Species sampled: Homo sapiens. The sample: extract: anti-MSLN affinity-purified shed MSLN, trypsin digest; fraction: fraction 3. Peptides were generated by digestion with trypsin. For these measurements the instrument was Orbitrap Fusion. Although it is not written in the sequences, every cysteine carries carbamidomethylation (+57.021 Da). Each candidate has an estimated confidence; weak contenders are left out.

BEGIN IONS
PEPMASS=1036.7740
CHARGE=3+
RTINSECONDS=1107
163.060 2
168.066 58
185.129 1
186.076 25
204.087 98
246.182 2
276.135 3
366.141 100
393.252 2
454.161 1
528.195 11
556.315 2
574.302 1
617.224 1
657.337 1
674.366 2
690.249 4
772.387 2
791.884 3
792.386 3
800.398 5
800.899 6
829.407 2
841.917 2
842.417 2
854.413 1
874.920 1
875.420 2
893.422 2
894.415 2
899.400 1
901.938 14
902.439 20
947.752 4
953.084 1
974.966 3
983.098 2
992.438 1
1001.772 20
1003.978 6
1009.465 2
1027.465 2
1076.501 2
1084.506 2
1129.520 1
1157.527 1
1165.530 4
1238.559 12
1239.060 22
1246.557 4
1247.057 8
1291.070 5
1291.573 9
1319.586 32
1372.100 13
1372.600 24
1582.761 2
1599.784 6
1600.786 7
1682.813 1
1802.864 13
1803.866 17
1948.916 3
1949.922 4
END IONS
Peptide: unknown